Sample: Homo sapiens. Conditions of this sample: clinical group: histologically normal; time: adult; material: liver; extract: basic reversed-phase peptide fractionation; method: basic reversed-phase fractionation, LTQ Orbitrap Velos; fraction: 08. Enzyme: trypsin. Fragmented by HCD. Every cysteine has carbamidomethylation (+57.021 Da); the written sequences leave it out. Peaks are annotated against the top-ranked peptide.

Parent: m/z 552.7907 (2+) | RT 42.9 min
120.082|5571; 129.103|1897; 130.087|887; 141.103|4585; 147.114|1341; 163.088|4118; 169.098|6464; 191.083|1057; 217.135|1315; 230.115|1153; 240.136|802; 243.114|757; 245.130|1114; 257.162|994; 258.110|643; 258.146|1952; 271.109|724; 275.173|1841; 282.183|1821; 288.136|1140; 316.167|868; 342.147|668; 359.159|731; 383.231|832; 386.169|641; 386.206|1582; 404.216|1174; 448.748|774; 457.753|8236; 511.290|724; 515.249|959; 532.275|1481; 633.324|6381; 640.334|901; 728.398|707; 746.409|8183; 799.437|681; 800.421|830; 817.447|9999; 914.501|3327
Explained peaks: 147.11 (y1+) | 275.17 (y2+) | 404.22 (y3+) | 532.28 (y4+) | 633.32 (y5+) | 746.41 (y6+) | 817.45 (y7+) | 914.50 (y8+) | 457.75 (y8++) | 191.08 (b1+) | 288.14 (b2+) | 129.10 (y1-H2O+) | 130.09 (y1-NH3+) | 257.16 (y2-H2O+) | 258.15 (y2-NH3+) | 386.21 (y3-H2O+) | 515.25 (y4-NH3+) | 728.40 (y6-H2O+) | 799.44 (y7-H2O+) | 800.42 (y7-NH3+) | 448.75 (y8-H2O++) | 163.09 (a1+) | 141.10 (PA-CO internal) | 169.10 (PA internal) | 230.12 (TQ internal) | 258.11 (QE internal) | 282.18 (PAL internal) | 359.16 (TQE internal) | 383.23 (PALT internal) | 386.17 (QEQ internal) | 511.29 (PALTQ internal) | 640.33 (PALTQE internal) | 120.08 (imm(F))
Best candidate: (+43.01)-FPALTQEQK
Probability: 0.99
Modifications: carbamylation on the N-terminus
Molecular formula: C49H77N13O16
Mass error: +5.2 ppm
Backbone bonds with an ion: 8 of 8
From protein: Fructose-bisphosphate aldolase B (ALDOB, P05062)
Position in protein: 5-13
Organism: Homo sapiens
Precursor neutral mass: 1103.567 Da